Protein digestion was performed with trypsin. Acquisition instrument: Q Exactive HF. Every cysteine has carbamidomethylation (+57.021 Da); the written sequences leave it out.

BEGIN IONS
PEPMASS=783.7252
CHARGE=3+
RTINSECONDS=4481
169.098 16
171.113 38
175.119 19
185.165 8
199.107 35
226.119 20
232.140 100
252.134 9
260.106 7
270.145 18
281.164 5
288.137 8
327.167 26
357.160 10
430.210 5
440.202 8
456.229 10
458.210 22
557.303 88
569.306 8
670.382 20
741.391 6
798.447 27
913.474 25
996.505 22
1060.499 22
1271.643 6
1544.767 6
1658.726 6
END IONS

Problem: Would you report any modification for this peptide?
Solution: Yep: oxidation on M14.

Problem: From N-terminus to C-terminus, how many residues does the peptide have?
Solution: Length: 22 residues.

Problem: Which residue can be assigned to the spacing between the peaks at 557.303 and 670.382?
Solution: Spacing 113.079 -> leucine or isoleucine (L/I), residue mass 113.084.

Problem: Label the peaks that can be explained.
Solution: 175.119 is y1; 232.140 is y2; 557.303 is y5; 670.382 is y6; 798.447 is y7; 913.474 is y8; 1060.499 is y9; 199.107 is b2; 270.145 is b3; 327.167 is b4; 458.210 is b5; 741.391 is b8; 996.505 is y9-CH4SO; 1544.767 is y14-CH4SO; 252.134 is b3-H2O; 440.202 is b5-H2O; 1271.643 is b13-H2O; 171.113 is a2; 430.210 is a5; 169.098 is internal-PA; 226.119 is internal-PAG; 260.106 is internal-AGM; 288.137 is internal-GMV; 357.160 is internal-PAGM; 456.229 is internal-PAGMV

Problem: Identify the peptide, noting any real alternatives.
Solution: TPAGMVLATGDFKM(+15.99)DQLPLDGR, 0.99

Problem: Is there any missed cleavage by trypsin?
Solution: 1 altogether: after K13.